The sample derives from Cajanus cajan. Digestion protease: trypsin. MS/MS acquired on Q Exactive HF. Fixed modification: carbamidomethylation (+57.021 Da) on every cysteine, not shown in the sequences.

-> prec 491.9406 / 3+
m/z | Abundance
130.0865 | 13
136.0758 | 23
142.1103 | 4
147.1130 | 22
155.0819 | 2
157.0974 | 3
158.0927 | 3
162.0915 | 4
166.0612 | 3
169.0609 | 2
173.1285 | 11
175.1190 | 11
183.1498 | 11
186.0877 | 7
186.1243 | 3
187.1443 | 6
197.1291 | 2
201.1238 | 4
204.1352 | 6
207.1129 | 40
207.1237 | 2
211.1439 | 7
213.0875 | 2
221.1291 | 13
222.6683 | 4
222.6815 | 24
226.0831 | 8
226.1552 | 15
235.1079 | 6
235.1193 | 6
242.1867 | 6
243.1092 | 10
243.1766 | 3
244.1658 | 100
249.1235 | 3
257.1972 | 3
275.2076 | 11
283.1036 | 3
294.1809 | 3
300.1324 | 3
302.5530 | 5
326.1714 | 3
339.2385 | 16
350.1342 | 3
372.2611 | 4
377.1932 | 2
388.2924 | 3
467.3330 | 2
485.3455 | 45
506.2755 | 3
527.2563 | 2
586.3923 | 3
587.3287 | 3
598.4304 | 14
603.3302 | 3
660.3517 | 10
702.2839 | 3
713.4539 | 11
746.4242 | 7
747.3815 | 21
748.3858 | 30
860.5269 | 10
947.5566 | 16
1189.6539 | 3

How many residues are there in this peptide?
The peptide has 13 residues.

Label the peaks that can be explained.
mz,ion
130.09,y1-NH3
147.11,y1
157.10,b2
243.18,y4^2
257.20,y2-H2O
275.21,y2
300.13,int(GQN)
326.17,int(DLP)
339.24,int(PLK)
350.13,int(SFD)
388.29,y3
467.33,y4-H2O
485.35,y4
527.26,b5
598.43,y5
713.45,y6
860.53,y7
947.56,y8
1189.65,y10

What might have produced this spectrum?
VGQNQSFDLPLKK - firm, 99%

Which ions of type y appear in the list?
y1, y2, y3, y4, y5, y6, y7, y8 and y10.

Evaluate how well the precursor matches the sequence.
m/z (calc) = 491.9402; error = +0.8 ppm.

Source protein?
Long-chain-fatty-acid--CoA ligase (KK1_025360, A0A151SCT1), residues 208 to 220; number of other genes with the same peptide: 1.